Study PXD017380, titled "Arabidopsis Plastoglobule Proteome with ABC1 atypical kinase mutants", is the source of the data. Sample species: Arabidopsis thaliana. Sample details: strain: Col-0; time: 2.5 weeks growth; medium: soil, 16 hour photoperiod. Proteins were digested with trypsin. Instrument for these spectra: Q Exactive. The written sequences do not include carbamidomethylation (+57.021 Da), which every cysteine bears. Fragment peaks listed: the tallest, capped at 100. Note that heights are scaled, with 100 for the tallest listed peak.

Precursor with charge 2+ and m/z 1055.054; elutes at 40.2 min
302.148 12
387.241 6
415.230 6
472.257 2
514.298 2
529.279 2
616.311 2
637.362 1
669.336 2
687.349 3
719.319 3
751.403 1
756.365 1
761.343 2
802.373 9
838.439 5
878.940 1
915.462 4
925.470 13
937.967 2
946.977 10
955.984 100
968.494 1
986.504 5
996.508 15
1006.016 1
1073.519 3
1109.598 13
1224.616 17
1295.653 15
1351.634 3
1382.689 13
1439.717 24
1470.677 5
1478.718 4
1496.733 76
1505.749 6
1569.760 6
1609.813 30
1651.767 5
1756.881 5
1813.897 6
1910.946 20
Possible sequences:
* VVPGFLGGSADLASSNM[Dioxidation]TLLK	very likely
Elemental formula: C92H153N23O31S
Monoisotopic mass: 2108.0824 Da
Explained intensity: 81%
Bonds covered: 15 of 20
Measured neutral mass: 2108.093 Da
Peak annotations:
637.36	y5
751.40	y6
838.44	y7
925.47	y8
996.51	y9
1109.60	y10
1224.62	y11
1295.65	y12
1382.69	y13
1439.72	y14
1496.73	y15
1609.81	y16
1756.88	y17
878.94	y17(2+)
1813.90	y18
1910.95	y19
955.98	y19(2+)
1478.72	y15-H2O
946.98	y19-H2O(2+)
472.26	internal-PGFLG
529.28	internal-PGFLGG